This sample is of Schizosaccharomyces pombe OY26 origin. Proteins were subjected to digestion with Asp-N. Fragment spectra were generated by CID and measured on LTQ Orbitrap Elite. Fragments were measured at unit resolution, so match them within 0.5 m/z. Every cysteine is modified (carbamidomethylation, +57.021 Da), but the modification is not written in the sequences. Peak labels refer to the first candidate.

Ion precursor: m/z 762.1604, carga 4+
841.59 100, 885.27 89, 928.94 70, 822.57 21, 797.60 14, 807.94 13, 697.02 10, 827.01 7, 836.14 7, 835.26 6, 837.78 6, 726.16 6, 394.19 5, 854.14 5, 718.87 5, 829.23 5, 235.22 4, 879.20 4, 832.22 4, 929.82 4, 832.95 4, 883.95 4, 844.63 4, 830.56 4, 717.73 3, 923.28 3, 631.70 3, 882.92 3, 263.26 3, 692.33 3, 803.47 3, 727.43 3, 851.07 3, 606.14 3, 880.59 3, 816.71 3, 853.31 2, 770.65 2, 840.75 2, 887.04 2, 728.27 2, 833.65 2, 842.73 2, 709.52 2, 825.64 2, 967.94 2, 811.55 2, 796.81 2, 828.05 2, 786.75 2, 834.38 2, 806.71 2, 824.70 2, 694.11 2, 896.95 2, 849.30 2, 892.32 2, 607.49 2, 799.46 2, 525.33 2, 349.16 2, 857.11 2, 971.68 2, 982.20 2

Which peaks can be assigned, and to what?
y24+++: 822.57
y25+++ +G: 841.59
y26+++ +M: 885.27
y27+++ +M: 928.94
b3 +DFM: 394.19
b15++: 727.43

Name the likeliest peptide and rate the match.
#1 DFMMGGVSAAVSKTAAAPIERVKLLIQNQ (confidence 99%)

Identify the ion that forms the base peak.
The peak at m/z 841.59 is the ion y25+++, which here means the last 25 residues (GGVSAAVSKTAAAPIERVKLLIQNQ), charge 3+.

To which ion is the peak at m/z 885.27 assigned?
What appears at m/z 885.27 is y26+++, namely the last 26 residues (MGGVSAAVSKTAAAPIERVKLLIQNQ), charge 3+.

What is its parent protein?
ADP,ATP carrier protein (anc1, Q09188), residues 30 to 58.

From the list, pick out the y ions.
y24, y25, y26 and y27.